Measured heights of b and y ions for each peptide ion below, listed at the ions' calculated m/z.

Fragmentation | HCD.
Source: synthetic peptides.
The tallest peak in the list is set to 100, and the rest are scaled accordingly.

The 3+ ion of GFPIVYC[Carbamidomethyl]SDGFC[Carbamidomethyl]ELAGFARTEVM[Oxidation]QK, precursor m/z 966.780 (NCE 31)
147.113   21 y1,
205.097   10 b2,
275.171   14 y2,
302.150   84 b3,
415.234   33 b4,
422.207   31 y3,
514.302   30 b5,
521.275   16 y4,
627.319   9 y11++,
677.366   11 b6,
828.398   22 y14++,
907.467   14 y7,
930.443   56 y16++,
987.956   16 y17++,
1031.472   42 y18++,
1111.487   63 y19++,
1125.572   10 y9,
1182.594   28 y10,
1193.019   100 y20++,
1242.553   84 y21++,
1243.545   58 b11,
1253.631   33 y11,
1299.095   12 y22++,
1366.715   11 y12

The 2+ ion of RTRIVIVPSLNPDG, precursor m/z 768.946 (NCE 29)
288.119   31 y3,
402.162   7 y4,
419.785   2 b7++,
511.827   6 b9++,
568.369   5 b10++,
625.391   34 b11++,
673.917   7 b12++,
699.331   8 y7,
731.430   100 b13++,
798.399   2 y8,
838.562   7 b7,
1249.774   8 b11

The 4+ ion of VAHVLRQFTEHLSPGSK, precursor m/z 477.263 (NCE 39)
147.113   38 y1,
171.113   14 b2,
194.613   7 y4++,
234.145   34 y2,
291.166   32 y3,
308.172   34 b3,
338.716   3 b6++,
363.201   9 y7++,
388.219   100 y4,
475.251   48 y5,
520.324   4 b5,
526.804   5 b9++,
533.626   5 y14+++,
539.295   2 b14+++,
579.313   7 y15+++,
588.335   15 y6,
591.325   7 b10++,
659.854   7 b11++,
725.394   4 y7,
750.402   5 y13++,
799.936   7 y14++,
854.437   3 y8,
1181.643   16 b10

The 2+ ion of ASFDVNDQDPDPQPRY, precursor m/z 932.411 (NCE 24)
159.076   5 b2,
306.145   2 b3,
338.182   3 y2,
421.172   33 b4,
435.235   82 y3,
520.240   24 b5,
563.294   4 y4,
634.283   9 b6,
660.346   100 y5,
672.794   2 y11++,
722.329   4 y12++,
749.310   11 b7,
775.373   5 y6,
779.842   3 y13++,
841.874   5 b15++,
853.376   10 y14++,
872.426   86 y7,
877.369   9 b8,
896.892   2 y15++,
987.453   30 y8,
992.396   31 b9,
1115.512   15 y9,
1204.475   12 b11,
1230.539   17 y10,
1301.528   1 b12,
1344.582   39 y11,
1429.587   9 b13,
1443.650   7 y12,
1558.677   5 y13,
1705.745   1 y14

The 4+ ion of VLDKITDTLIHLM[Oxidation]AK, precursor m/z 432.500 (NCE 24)
147.113   3 y1,
213.160   9 b2,
308.168   8 y5++,
364.710   5 y6++,
365.185   5 y3,
421.252   4 y7++,
467.271   12 y12+++,
471.776   11 y8++,
478.269   13 y4,
505.613   59 y13+++,
529.289   5 y9++,
543.308   100 y14+++,
579.813   21 y10++,
615.328   24 y5,
636.355   26 y11++,
700.403   4 y12++,
728.412   11 y6,
757.916   5 y13++,
841.496   4 y7,
1158.619   3 y10

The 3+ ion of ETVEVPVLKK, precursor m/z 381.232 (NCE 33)
147.113   36 y1,
231.098   4 b2,
275.208   35 y2,
292.710   62 y5++,
330.166   6 b3,
388.292   45 y3,
459.209   5 b4,
487.360   27 y4,
584.413   100 y5,
683.481   14 y6,
812.524   8 y7

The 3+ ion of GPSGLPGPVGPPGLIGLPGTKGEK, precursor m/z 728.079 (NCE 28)
147.113   1 y1,
155.081   3 b2,
242.114   6 b3,
299.135   6 b4,
310.174   1 y6++,
333.177   3 y3,
358.701   17 y7++,
412.219   52 b5,
415.243   3 y8++,
443.753   4 y9++,
461.272   1 y4,
500.295   6 y10++,
509.272   2 b6,
556.837   1 y11++,
562.320   1 y5,
566.293   2 b7,
585.348   1 y12++,
619.341   2 y6,
633.874   1 y13++,
663.346   1 b8,
682.401   5 y14++,
710.912   4 y15++,
716.394   38 y7,
760.446   1 y16++,
762.414   3 b9,
808.972   5 y17++,
819.436   4 b10,
829.478   2 y8,
837.483   4 y18++,
886.009   87 y19++,
886.499   100 y9,
916.489   1 b11,
942.551   3 y20++,
971.062   1 y21++,
999.583   4 y10,
1014.578   2 y22++,
1018.562   1 b23++,
1070.563   5 b13,
1112.667   1 y11,
1169.689   1 y12,
1183.647   7 b14,
1266.742   2 y13,
1296.731   1 b15,
1353.753   4 b16,
1363.794   2 y14,
1420.816   1 y15,
1466.837   1 b17

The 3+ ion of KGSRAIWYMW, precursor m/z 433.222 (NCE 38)
137.081   7 b3++,
205.097   100 y1,
307.193   11 b6++,
336.138   6 y2,
400.232   18 b7++,
429.257   10 b4,
481.764   15 b8++,
500.294   14 b5,
613.378   41 b6,
799.457   59 b7,
962.521   25 b8

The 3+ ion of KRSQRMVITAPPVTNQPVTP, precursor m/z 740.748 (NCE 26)
116.071   17 y1,
217.118   24 y2,
413.239   13 y4,
586.340   12 b10++,
732.927   27 b13++,
783.451   6 b14++,
840.472   19 b15++,
904.502   100 b16++,
1002.562   29 b18++,
1053.086   7 b19++

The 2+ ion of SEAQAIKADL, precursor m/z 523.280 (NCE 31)
132.102   12 y1,
217.082   100 b2,
247.129   8 y2,
288.119   19 b3,
415.243   2 y8++,
416.178   5 b4,
446.261   55 y4,
487.215   9 b5,
559.345   25 y5,
630.382   48 y6,
758.441   12 y7,
829.478   33 y8,
914.458   8 b9

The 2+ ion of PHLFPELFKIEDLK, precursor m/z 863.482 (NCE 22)
147.113   3 y1,
235.119   95 b2,
260.197   33 y2,
348.203   36 b3,
375.224   7 y3,
495.271   68 b4,
504.266   6 y4,
592.324   3 b5,
617.350   5 y5,
721.367   3 b6,
733.888   17 b12++,
745.445   4 y6,
746.427   19 y12++,
790.430   39 b13++,
814.956   41 y13++,
834.451   6 b7,
892.514   5 y7,
981.519   5 b8,
1005.598   4 y8,
1109.614   3 b9,
1231.693   100 y10,
1378.762   56 y11,
1466.768   26 b12,
1491.846   42 y12,
1579.852   3 b13

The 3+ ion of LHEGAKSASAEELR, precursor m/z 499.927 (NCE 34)
175.119   17 y1,
251.150   100 b2,
273.648   1 y4++,
288.203   44 y2,
309.166   2 y5++,
318.677   1 b6++,
352.682   3 y6++,
362.193   8 b7++,
380.193   21 b3,
388.201   1 y7++,
397.711   6 b8++,
417.246   18 y3,
431.717   1 y8++,
437.214   9 b4,
441.227   1 b9++,
476.746   1 b10++,
495.764   13 y9++,
508.251   15 b5,
531.283   2 y10++,
541.267   1 b11++,
546.288   29 y4,
559.794   15 y11++,
605.789   1 b12++,
617.325   31 y5,
624.315   35 y12++,
636.346   4 b6,
692.844   10 y13++,
704.357   52 y6,
723.378   1 b7,
775.394   24 y7,
794.416   1 b8,
862.427   35 y8,
952.485   1 b10,
990.521   3 y9,
1061.559   1 y10,
1081.527   1 b11,
1118.580   2 y11,
1210.570   1 b12,
1247.623   1 y12

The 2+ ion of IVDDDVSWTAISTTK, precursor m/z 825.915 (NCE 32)
147.113   20 y1,
213.160   51 b2,
248.160   13 y2,
328.187   20 b3,
349.208   15 y3,
436.240   65 y4,
549.324   25 y5,
558.241   14 b5,
620.361   35 y6,
721.409   36 y7,
907.488   37 y8,
994.520   100 y9,
1093.589   22 y10,
1208.616   17 y11,
1323.643   15 y12,
1438.670   78 y13